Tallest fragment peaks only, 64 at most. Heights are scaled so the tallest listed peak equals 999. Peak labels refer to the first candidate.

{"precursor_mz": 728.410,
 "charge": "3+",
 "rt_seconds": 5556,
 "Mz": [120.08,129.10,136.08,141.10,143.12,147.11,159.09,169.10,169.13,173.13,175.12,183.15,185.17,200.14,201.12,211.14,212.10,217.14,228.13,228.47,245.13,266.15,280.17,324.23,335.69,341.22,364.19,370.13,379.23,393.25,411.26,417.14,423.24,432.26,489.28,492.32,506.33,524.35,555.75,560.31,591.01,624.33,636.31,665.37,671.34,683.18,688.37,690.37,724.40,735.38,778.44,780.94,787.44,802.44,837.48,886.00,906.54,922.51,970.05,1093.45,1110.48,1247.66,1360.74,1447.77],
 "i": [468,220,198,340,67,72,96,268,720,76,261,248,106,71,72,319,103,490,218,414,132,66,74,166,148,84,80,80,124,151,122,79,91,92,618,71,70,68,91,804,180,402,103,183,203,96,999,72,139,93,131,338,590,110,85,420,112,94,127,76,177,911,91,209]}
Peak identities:
mz,ion
175.12,y(1) +R
423.24,y(3) +TF
665.37,y(5) +LE
778.44,y(6) +I
906.54,y(7) +K
1247.66,y(10) +PED
624.33,y(10)^2
1360.74,y(11) +L
1447.77,y(12) +S
724.40,y(12)^2
780.94,y(13)^2 +L
837.48,y(14)^2 +L
886.00,y(15)^2 +P
970.05,y(17)^2 +PA
245.13,b(2) +LM
922.51,b(17)-H2O^2
217.14,a(2)
266.15,int(PAP)
324.23,int(PLL)
379.23,int(PAPL)
411.26,int(PLLS)
492.32,int(PAPLL)
524.35,int(PLLSL)
120.08,imm. F
Leading candidate: LMPAPLLSLPEDKILETFR
Confidence: 99%
Other candidates: none
Modifications: none; Formula: C101H167N23O28S; Explained intensity: 38%; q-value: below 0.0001; Observed mass: 2182.208 Da

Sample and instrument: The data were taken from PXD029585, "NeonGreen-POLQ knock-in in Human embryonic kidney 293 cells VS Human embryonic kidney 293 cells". In terms of species, the sample is from Homo sapiens. The sample: strain: HEK-293T; material: nuclear extract; extract: mNeonGreen-Trap immunoprecipitation. Protein cleavage by trypsin. Run on Orbitrap Exploris 480, fragmented with HCD.